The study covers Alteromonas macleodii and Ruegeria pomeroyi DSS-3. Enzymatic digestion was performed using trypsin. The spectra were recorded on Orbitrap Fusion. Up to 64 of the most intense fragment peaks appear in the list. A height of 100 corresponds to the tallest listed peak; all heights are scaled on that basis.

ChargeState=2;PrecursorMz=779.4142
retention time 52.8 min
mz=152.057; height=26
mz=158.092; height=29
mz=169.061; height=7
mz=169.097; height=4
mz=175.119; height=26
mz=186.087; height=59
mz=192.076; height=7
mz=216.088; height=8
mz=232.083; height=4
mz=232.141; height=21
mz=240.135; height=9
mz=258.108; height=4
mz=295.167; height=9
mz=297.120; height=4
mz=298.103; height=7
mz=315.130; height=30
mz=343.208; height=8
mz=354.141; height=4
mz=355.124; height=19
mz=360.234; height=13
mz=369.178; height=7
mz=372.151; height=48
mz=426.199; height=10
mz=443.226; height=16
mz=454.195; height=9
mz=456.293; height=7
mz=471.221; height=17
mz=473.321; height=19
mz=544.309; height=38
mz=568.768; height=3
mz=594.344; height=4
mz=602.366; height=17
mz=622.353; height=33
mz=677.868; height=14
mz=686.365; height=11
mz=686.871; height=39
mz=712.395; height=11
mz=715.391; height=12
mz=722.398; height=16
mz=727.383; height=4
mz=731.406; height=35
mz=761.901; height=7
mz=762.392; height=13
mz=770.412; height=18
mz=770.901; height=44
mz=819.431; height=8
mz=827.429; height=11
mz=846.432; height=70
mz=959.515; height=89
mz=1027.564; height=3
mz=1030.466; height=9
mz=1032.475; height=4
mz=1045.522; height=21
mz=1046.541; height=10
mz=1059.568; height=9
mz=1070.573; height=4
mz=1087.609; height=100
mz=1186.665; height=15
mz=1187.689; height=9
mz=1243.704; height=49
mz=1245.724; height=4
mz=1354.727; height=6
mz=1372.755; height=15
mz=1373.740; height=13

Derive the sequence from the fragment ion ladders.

For precursor m/z 779.4142 and charge 2+: neutral mass 1556.814 Da.

y series, C-terminal residue first, counted from water plus a proton (19.018):
y1 175.119: +156.101 = R
y2 232.141: +57.022 = G
y3 360.234: +128.093 = K
y4 473.321: +113.087 = L/I
y5 602.366: +129.045 = E
y6 731.406: +129.040 = E
y7 846.432: +115.026 = D
y8 959.515: +113.083 = L/I
y9 1087.609: +128.094 = K
y10 1186.665: +99.056 = V
y11 1243.704: +57.039 = G
y12 1372.755: +129.051 = E
Taking the last y ion from MH+ leaves 185.07 = a mass that would fit A + N, or G + Q

Start at 1.007 (a proton) and follow the b series from the N-terminus:
b2 186.087: +185.080 = a mass that would fit A + N, or G + Q
b3 315.130: +129.043 = E
b4 372.151: +57.021 = G
b5 471.221: +99.070 = V
b7 712.395: +241.174 = a mass that would fit K + L/I
b8 827.429: +115.034 = D

Result: [185.080]EGVKLDEELKGR, incomplete where a mass is shown. L is written for L/I.

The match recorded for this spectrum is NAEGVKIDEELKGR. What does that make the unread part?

- NA: calculated 185.080, observed 185.080
Peptide mass: 1556.816 Da (calculated).

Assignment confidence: 99%
Annotated peaks:
y1 175.119
y2 232.141
y3 360.234
y4 473.321
y5 602.366
y6 731.406
y7 846.432
y8 959.515
y9 1087.609
y9++ 544.309
y10 1186.665
y11 1243.704
y11++ 622.353
y12 1372.755
y12++ 686.871
y13++ 722.398
b2 186.087
b3 315.130
b4 372.151
b5 471.221
b7 712.395
b8 827.429
y3-NH3 343.208
y4-NH3 456.293
y9-NH3 1070.573
y12-H2O 1354.727
y12-H2O++ 677.868
b2-NH3 169.061
b3-H2O 297.120
b3-NH3 298.103
b4-H2O 354.141
b4-NH3 355.124
b5-NH3 454.195
a2 158.092
a5 443.226
precursor-H2O++ 770.412
precursor-NH3++ 770.901
AEG internal 258.108